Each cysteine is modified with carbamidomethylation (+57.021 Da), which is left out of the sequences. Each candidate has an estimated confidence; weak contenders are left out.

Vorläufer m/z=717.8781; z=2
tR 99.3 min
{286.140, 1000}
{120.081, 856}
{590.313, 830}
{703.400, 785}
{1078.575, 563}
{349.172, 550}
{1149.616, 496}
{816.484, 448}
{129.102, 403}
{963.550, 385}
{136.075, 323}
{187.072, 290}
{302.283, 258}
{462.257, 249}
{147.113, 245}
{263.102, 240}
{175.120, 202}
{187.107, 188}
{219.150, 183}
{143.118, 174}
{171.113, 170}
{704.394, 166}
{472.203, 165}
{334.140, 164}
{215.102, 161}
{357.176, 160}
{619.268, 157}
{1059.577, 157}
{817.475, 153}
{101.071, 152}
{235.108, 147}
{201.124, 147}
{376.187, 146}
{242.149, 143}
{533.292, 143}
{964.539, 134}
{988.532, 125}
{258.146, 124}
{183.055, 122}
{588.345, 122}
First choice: ADVADFILGAISDK
Est. probability: 99%
Error: +1.0 ppm
Bond coverage: 11 of 13
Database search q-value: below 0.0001
From protein: Flavine reductase (Esi_0035_0117, D7FYW5)
Position in protein: 238-251
Protein's organism: Ectocarpus siliculosus
Stretches of unproven order: A1-D2, S12-D13
What each peak is:
* 120.081 = immonium F
* 129.102 = y1-H2O+
* 143.118 = int(VA-CO)
* 147.113 = y1+
* 171.113 = int(VA)
* 187.072 = b2+
* 187.107 = int(DV-CO)
* 201.124 = int(IS)
* 215.102 = int(DV)
* 235.108 = int(DF-CO)
* 242.149 = int(LGA)
* 258.146 = a3+
* 263.102 = int(DF)
* 286.140 = b3+
* 334.140 = int(ADF)
* 349.172 = y3+
* 357.176 = b4+
* 376.187 = int(DFI)
* 462.257 = y4+
* 472.203 = b5+
* 533.292 = y5+
* 590.313 = y6+
* 619.268 = b6+
* 703.400 = y7+
* 816.484 = y8+
* 963.550 = y9+
* 1078.575 = y10+
* 1149.616 = y11+

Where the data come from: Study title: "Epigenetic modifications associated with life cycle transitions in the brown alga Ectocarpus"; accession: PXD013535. Derived from Ectocarpus siliculosus. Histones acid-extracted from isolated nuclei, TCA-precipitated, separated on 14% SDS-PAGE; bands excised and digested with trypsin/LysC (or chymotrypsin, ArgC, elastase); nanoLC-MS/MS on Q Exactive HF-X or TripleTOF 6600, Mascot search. Sample conditions: strain: Ec32; material: histones from isolated nuclei; extract: acid-extracted histones, SDS-PAGE gel band, protease digest. Peptides were generated by digestion with trypsin. Instrument: Q Exactive HF-X, HCD.